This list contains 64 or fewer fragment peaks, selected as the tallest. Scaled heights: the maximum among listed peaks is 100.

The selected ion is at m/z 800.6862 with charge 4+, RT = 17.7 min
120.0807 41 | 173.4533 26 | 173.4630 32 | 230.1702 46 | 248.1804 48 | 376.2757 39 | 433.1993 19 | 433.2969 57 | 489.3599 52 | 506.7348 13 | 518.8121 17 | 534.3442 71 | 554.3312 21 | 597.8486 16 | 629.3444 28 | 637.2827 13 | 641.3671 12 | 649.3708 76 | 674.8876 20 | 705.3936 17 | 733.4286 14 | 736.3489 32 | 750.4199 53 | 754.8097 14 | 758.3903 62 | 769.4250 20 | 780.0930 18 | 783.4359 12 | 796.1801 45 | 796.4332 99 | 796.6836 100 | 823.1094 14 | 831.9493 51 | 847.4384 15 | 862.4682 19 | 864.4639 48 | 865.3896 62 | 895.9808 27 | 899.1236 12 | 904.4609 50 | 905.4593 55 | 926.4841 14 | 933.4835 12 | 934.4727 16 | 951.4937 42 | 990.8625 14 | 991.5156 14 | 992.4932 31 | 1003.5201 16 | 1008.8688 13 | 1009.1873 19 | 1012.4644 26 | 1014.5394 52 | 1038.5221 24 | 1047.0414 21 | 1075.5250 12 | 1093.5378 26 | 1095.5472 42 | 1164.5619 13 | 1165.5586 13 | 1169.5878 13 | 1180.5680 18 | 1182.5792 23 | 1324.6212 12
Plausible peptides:
1) (tmt)-K(tmt)QFSSASSQQGQEEK(tmt)EEDLK(tmt) | firm, 99%
Mods: a TMT 6/10/11-plex tag on the N-terminus, a TMT 6/10/11-plex tag on K1, a TMT 6/10/11-plex tag on K15 and a TMT 6/10/11-plex tag on K20 | Chemical formula: C126[13C]16H231N31[15N]4O47 | Calculated mass: 3198.7180 Da | Precursor mass error: -0.7 ppm | Matched intensity: 44% | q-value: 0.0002 | Protein match: Translation initiation factor eIF2B subunit gamma (EIF2B3, Q9NR50) | Location: 235-254 | Taxon: Homo sapiens | Precursor neutral mass: 3198.716 Da | Stretches of unproven order: K1-F3, G11-E13, E14-K15, E17-D18
Peak assignments: 120.0807 (imm. F) | 230.1702 (cleaved tag) | 376.2757 (y1) | 489.3599 (y2) | 518.8121 (b5^2) | 554.3312 (b6^2) | 597.8486 (b7^2) | 641.3671 (b8^2) | 674.8876 (y7^2) | 705.3936 (b9^2) | 733.4286 (y4) | 769.4250 (b10^2) | 780.0930 (b15^3) | 796.1801 (prec-H2O^4) | 796.4332 (prec-NH3^4) | 796.6836 (prec-NH3^4 M+1) | 823.1094 (b16^3) | 831.9493 (y10^2) | 862.4682 (y5) | 895.9808 (y11^2) | 904.4609 (b18^3) | 926.4841 (b13^2) | 951.4937 (y12-NH3^2) | 1003.5201 (y13^2) | 1038.5221 (y14-NH3^2) | 1047.0414 (y14^2) | 1169.5878 (y17^2)

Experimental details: The specimen is from Homo sapiens. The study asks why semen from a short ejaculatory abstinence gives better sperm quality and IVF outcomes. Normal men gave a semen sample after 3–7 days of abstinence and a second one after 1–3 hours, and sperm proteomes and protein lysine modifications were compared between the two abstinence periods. Conditions of this sample: material: sperm from semen; clinical group: normal. The proteins had been digested by trypsin. Note that the data were acquired on Orbitrap Fusion with HCD fragmentation.